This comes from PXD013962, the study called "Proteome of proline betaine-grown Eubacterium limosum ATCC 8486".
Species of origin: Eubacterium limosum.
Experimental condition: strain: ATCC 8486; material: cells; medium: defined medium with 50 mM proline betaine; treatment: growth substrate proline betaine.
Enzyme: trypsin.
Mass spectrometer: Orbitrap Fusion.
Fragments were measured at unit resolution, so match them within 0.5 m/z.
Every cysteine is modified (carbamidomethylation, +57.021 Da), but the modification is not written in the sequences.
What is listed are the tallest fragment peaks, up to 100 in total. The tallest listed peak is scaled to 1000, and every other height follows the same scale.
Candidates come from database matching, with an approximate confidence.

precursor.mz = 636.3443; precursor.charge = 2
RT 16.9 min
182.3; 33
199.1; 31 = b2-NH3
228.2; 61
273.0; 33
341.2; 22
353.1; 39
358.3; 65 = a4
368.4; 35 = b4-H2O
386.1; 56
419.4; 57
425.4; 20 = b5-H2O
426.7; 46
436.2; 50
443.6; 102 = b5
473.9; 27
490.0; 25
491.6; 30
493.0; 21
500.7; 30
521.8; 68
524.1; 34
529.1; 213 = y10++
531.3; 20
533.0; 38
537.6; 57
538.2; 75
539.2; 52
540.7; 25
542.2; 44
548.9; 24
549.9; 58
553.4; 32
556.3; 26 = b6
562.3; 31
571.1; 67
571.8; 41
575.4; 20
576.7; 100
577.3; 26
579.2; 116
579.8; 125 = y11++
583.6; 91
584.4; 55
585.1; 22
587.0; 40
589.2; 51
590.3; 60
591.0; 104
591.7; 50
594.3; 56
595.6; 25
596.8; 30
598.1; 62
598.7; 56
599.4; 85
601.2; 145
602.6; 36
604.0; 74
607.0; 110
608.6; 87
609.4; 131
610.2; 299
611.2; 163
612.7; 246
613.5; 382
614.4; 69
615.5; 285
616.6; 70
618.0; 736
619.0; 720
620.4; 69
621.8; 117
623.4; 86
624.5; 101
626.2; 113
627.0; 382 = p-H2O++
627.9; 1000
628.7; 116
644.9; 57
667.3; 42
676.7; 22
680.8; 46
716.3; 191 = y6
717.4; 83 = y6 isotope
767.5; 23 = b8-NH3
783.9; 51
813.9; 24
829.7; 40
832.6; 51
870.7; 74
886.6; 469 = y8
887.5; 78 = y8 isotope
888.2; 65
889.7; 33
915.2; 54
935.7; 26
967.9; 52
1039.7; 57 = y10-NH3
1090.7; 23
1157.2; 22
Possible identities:
1. NTGIGINNANKR [99%]
Modifications: none | Chemical formula: C51H90N20O18 | Calculated monoisotopic mass: 1270.6742 Da | Share of listed intensity explained: 19% | Cleavages seen: 5 of 11 | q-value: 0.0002 | Observed mass: 1270.674 Da